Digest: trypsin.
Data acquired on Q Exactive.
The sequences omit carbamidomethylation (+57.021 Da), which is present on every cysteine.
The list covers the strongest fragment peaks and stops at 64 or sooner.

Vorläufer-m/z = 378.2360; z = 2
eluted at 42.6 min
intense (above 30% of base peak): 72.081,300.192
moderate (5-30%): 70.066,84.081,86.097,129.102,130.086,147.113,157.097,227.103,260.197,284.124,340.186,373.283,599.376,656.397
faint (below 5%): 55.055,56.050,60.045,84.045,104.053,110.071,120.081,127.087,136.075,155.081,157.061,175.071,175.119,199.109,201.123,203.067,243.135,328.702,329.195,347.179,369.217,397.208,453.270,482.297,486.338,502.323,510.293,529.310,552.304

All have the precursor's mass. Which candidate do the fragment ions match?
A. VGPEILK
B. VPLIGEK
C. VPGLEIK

Result: A, VGPEILK. Ion types: b and y; matched: 9 for A, 3 for B and 5 for C.

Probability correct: 0.99
Identified fragments:
mz,ion
70.066,imm P
72.081,imm V
84.045,imm E-H2O
84.081,imm K-NH3
86.097,imm L/I
127.087,internal-GP-CO
129.102,a(2)+
130.086,y(1)-NH3+
147.113,y(1)+
155.081,internal-GP
157.097,b(2)+
199.109,internal-PE-CO
227.103,internal-PE
243.135,internal-EI
260.197,y(2)+
284.124,internal-GPE
300.192,y(5)++
328.702,y(6)++
340.186,internal-PEI
373.283,y(3)+
397.208,internal-GPEI
453.270,internal-PEIL
502.323,y(4)+
599.376,y(5)+
656.397,y(6)+